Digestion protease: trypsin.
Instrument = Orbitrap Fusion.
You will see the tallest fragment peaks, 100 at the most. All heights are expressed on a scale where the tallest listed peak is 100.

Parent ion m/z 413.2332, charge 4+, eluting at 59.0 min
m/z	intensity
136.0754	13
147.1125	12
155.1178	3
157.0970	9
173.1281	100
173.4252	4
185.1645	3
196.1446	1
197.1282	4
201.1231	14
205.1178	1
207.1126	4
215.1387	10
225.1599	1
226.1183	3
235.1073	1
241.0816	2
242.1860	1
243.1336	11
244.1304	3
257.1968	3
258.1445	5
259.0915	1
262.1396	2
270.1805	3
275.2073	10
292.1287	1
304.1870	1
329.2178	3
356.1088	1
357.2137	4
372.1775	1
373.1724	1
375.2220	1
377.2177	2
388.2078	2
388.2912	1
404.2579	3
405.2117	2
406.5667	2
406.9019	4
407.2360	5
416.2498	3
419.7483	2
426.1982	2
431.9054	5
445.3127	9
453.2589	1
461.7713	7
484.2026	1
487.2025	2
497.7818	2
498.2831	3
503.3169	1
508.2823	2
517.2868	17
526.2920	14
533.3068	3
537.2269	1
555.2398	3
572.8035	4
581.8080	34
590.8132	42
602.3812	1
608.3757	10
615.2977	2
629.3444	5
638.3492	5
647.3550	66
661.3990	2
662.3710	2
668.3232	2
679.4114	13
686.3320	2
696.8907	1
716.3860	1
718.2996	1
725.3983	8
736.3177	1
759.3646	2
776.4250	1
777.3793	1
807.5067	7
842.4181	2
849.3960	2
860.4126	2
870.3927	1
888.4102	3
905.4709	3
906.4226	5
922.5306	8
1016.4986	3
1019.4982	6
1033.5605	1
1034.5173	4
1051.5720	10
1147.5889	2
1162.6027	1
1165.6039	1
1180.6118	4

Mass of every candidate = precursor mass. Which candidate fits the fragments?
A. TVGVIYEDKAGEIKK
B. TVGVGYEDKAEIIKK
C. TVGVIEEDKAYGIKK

C

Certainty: very strong, 99%
Matched peaks: Imm-Y at 136.0754 | y1 at 147.1125 | internal VG at 157.0970 | a2 at 173.1281 | b2 at 201.1231 | internal AY-CO at 207.1126 | internal IE-CO at 215.1387 | internal AY at 235.1073 | internal EE-H2O at 241.0816 | internal IK at 242.1860 | internal IE at 243.1336 | internal DK at 244.1304 | y2-H2O at 257.1968 | b3 at 258.1445 | internal EE at 259.0915 | internal GVI at 270.1805 | y2 at 275.2073 | internal AYG at 292.1287 | a4 at 329.2178 | b4 at 357.2137 | internal IEE at 372.1775 | internal EDK at 373.1724 | y3 at 388.2912 | y7(2+) at 404.2579 | internal AYGI at 405.2117 | y11(3+) at 431.9054 | y4 at 445.3127 | y8-NH3(2+) at 453.2589 | y8(2+) at 461.7713 | internal IEED at 487.2025 | y9-H2O(2+) at 517.2868 | y9(2+) at 526.2920 | y10-H2O(2+) at 581.8080 | y10(2+) at 590.8132 | y5 at 608.3757 | y11-H2O(2+) at 638.3492 | y11(2+) at 647.3550 | y6 at 679.4114 | y12(2+) at 696.8907 | y13(2+) at 725.3983 | y7 at 807.5067 | y8 at 922.5306 | y9-H2O at 1033.5605 | y9 at 1051.5720 | y10-H2O at 1162.6027 | y10 at 1180.6118